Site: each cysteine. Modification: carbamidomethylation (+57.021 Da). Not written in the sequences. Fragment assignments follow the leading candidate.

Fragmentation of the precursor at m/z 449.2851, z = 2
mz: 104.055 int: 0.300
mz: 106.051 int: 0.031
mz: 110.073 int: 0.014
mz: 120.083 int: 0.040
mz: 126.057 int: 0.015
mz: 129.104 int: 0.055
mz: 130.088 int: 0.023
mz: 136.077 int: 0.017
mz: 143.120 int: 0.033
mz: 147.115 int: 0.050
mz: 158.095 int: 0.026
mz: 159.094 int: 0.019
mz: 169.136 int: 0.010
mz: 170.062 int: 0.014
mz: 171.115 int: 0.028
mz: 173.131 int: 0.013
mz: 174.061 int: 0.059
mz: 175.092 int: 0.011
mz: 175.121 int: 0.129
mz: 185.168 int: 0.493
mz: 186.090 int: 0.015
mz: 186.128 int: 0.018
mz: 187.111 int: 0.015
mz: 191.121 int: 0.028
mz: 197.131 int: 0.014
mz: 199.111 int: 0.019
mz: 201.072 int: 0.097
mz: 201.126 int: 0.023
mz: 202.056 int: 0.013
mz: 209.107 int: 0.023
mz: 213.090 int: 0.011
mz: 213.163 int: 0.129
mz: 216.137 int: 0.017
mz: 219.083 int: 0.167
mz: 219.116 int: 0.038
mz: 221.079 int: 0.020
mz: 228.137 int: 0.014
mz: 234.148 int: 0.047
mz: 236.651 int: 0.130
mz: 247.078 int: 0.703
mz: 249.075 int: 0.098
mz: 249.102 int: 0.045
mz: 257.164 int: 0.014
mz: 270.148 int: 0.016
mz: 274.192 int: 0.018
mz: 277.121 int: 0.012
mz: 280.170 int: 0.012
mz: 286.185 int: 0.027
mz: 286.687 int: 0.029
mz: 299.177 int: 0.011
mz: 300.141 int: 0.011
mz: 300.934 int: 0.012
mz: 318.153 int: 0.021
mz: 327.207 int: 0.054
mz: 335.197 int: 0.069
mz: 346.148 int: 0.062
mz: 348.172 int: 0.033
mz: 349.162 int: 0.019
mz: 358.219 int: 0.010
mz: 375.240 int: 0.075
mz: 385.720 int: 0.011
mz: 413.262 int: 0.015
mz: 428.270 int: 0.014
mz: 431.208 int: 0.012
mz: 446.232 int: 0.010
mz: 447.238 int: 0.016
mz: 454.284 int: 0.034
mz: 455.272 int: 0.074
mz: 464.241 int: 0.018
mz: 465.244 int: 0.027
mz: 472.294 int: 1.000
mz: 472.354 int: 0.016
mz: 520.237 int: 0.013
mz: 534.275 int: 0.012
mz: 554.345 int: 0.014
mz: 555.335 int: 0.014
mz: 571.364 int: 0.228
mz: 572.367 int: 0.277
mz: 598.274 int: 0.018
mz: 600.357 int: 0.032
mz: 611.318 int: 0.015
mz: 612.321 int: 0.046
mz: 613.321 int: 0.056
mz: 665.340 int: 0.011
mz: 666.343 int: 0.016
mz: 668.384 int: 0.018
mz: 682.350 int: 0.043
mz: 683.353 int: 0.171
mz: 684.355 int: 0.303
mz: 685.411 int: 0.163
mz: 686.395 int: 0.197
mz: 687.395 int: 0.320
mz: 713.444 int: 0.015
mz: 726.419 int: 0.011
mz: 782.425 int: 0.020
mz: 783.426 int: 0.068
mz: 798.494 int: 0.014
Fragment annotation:
158.095,y(1)-NH3
175.121,y(1)
185.168,a(2)
213.163,b(2)
228.137,y(4)-NH3++
236.651,y(4)++
286.185,y(5)++
327.207,b(3)
375.240,y(3)
454.284,y(4)-H2O
455.272,y(4)-NH3
472.294,y(4)
571.364,y(5)
668.384,y(6)-NH3
685.411,y(6)
798.494,y(7)
Proposed peptides:
1) VINVPVTR: highly likely
Modifications: none
Molecular formula: C40H72N12O11
Backbone bonds with an ion: 6 of 7
Measured neutral mass: 896.556 Da
Residues the ladder does not order: V6-T7

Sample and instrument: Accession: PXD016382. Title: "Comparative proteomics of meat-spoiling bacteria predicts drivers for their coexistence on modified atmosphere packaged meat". Conditions of this sample: material: bacterial cells; medium: meat simulation medium; time: exponential growth phase. The proteins underwent trypsin digestion. The mass spectrometer used was Q Exactive HF-X, with HCD as the fragmentation method.